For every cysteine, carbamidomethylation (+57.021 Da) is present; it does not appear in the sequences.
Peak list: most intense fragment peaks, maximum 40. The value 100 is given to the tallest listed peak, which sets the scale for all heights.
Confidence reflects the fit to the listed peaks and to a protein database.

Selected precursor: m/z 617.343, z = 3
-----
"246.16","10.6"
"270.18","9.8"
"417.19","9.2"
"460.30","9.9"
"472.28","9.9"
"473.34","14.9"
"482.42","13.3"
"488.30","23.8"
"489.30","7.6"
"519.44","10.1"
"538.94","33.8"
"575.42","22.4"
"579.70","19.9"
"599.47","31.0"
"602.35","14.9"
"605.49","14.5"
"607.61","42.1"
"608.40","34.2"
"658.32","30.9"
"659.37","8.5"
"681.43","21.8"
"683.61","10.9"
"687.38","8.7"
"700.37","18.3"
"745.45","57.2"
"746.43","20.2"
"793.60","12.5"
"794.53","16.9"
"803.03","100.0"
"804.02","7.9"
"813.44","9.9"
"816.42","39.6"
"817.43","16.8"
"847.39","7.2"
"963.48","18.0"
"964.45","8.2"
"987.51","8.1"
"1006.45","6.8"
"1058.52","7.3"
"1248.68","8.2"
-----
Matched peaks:
  472.28 y3 +QYR(+6)
  700.37 y5 +LD
  1248.68 y10
  417.19 y10(3+)
  803.03 y13(2+) +NEI
  579.70 y14(3+) +K(+4)
  246.16 b2 +LK(+4)
  602.35 b5 +NEI
  460.30 b12(3+)
  519.44 y8(2+) or b9(2+)
  681.43 y11(2+) or b6-H2O
  813.44 y6 or b7
Candidate sequences:
1. LK(+4)NEIPNSHILDQYR(+6) (prob. 99%)
Molecular formula: C75[13C]6H126[2H]4N24O25
Calculated monoisotopic mass: 1849.0091 Da
Cleavages seen: 5 of 14
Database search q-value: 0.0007
Source protein: Cystathionine beta-synthase (CBS, P35520)
Location: 210-224
Residues whose order the peaks leave open: N3-I5, P6-I10, L11-D12, Q13-R15

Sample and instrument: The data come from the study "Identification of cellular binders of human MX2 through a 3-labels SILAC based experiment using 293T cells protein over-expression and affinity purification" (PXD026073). Species: Homo sapiens. Recorded for this sample: strain: 293T; material: cell lysate; extract: streptavidin affinity purification. Digestion protease: trypsin. Analysis was carried out on LTQ Orbitrap Velos. Fragment masses are of low resolution, good to about 0.5 m/z.